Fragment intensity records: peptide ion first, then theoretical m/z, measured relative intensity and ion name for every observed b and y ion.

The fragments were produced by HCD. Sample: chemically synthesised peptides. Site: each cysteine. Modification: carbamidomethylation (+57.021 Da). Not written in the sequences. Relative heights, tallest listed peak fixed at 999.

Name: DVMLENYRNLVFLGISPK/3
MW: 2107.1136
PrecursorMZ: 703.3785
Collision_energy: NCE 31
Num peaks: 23
147.1128 82 y(1)
215.1026 672 b(2)
244.1656 491 y(2)
331.1976 344 y(3)
346.1431 311 b(3)
444.2816 33 y(4)
459.2272 82 b(4)
501.3031 344 y(5)
568.2637 49 b(9)++
614.3872 164 y(6)
622.3797 33 y(11)++
624.8057 115 b(10)++
703.9114 147 y(12)++
760.9328 262 y(13)++
761.4556 786 y(7)
825.4541 786 y(14)++
860.5240 229 y(8)
881.9962 950 y(15)++
889.4689 33 b(15)++
947.5164 999 y(16)++
1135.5200 147 b(9)
1248.6041 98 b(10)
1347.6726 33 b(11)

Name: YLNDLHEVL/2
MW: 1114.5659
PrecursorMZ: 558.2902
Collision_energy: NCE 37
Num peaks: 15
132.1019 529 y(1)
231.1703 130 y(2)
277.1547 639 b(2)
360.2129 40 y(3)
378.6874 100 b(6)++
391.1976 80 b(3)
497.2718 999 y(4)
506.2245 210 b(4)
610.3559 120 y(5)
619.3086 50 b(5)
725.3828 100 y(6)
756.3675 180 b(6)
839.4258 400 y(7)
885.4101 160 b(7)
952.5098 140 y(8)

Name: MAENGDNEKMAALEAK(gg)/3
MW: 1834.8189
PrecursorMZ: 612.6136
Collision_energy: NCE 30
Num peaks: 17
203.0849 559 b(2)
261.1557 999 y(1)
332.1275 130 b(3)
332.1928 809 y(2)
461.2354 150 y(3)
574.3195 140 y(4)
596.2421 30 b(11)++
645.3566 110 y(5)
667.3245 40 y(11)++
695.8352 150 y(12)++
716.3937 100 y(6)
752.8566 90 y(13)++
817.3779 140 y(14)++
847.4342 70 y(7)
852.8965 160 y(15)++
989.3993 90 b(9)
1375.5980 40 b(13)

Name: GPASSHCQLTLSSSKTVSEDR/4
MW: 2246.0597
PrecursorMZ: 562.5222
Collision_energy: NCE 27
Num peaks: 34
155.0815 210 b(2)
175.1190 40 y(1)
226.1186 80 b(3)
290.1459 70 y(2)
313.1506 20 b(4)
413.1690 40 b(8)++
417.7194 20 y(7)++
419.1885 10 y(3)
461.2354 20 y(8)++
469.7111 50 b(9)++
504.7515 70 y(9)++
506.2205 100 y(4)
520.2349 50 b(10)++
537.2416 20 b(6)
548.2675 579 y(10)++
570.9491 30 y(15)+++
576.7770 10 b(11)++
604.8095 230 y(11)++
616.6354 80 y(16)+++
645.6461 110 y(17)+++
655.3333 340 y(12)++
674.6567 400 y(18)+++
698.3358 999 y(19)+++
706.3366 150 y(6)
707.3250 50 b(14)++
711.8754 90 y(13)++
775.9047 30 y(14)++
825.3308 40 b(8)
834.4316 20 y(7)
855.9200 60 y(15)++
921.4636 20 y(8)
938.4149 30 b(9)
1039.4625 20 b(10)
1095.5277 20 y(10)

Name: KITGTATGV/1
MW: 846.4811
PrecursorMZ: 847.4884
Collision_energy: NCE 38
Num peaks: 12
118.0863 133 y(1)
175.1077 533 y(2)
242.1863 632 b(2)
276.1554 999 y(3)
343.2340 799 b(3)
347.1925 233 y(4)
400.2554 466 b(4)
501.3031 466 b(5)
572.3402 566 b(6)
606.3093 166 y(7)
673.3879 300 b(7)
730.4094 233 b(8)

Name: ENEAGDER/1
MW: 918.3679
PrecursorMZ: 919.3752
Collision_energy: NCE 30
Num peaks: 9
175.1190 250 y(1)
244.0928 30 b(2)
304.1616 999 y(2)
373.1354 80 b(3)
419.1885 20 y(3)
444.1725 20 b(4)
547.2471 200 y(5)
676.2897 20 y(6)
790.3326 130 y(7)

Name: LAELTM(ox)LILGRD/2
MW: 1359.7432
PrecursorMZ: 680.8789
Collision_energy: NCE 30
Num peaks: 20
185.1284 959 b(2)
290.1459 150 y(2)
314.1711 859 b(3)
347.1674 949 y(3)
427.2551 150 b(4)
460.2514 919 y(4)
467.7549 190 y(8)++
524.2970 80 y(9)++
528.3028 80 b(5)
573.3355 599 y(5)
614.3601 60 b(11)++
675.3382 160 b(6)
686.4196 639 y(6)
788.4222 200 b(7)
833.4550 480 y(7)
901.5063 90 b(8)
934.5026 999 y(8)
1047.5867 450 y(9)
1176.6293 280 y(10)
1247.6664 150 y(11)

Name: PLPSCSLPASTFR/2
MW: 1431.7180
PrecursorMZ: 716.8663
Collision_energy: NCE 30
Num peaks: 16
175.1190 20 y(1)
211.1441 140 b(2)
423.2350 10 y(3)
510.2671 20 y(4)
519.7555 30 y(9)++
581.3042 20 y(5)
611.7979 999 y(11)++
668.3399 100 y(12)++
678.3569 609 y(6)
755.3756 10 b(7)
791.4410 80 y(7)
878.4730 150 y(8)
1038.5037 150 y(9)
1125.5358 170 y(10)
1222.5885 440 y(11)
1335.6726 10 y(12)

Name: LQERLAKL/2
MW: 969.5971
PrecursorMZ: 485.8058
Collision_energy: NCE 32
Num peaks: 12
132.1019 320 y(1)
242.1499 430 b(2)
260.1969 509 y(2)
420.2585 250 b(7)++
429.2638 649 y(7)++
527.2936 200 b(4)
600.4191 100 y(5)
640.3777 260 b(5)
711.4148 999 b(6)
729.4617 889 y(6)
839.5098 400 b(7)
857.5203 899 y(7)

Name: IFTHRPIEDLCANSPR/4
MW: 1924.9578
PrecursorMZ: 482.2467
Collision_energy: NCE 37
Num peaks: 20
136.5895 20 y(2)++
175.1190 350 y(1)
180.1055 20 y(3)++
261.1598 180 b(2)
272.1717 350 y(2)
359.2037 420 y(3)
362.2074 30 b(3)
433.2558 30 b(7)++
473.2467 679 y(4)
497.7771 80 b(8)++
544.2838 490 y(5)
555.2905 999 b(9)++
611.8326 150 b(10)++
655.3674 110 b(5)
691.8479 20 b(11)++
704.3145 90 y(6)
865.5043 30 b(7)
994.5469 30 b(8)
1109.5739 400 b(9)
1222.6578 70 b(10)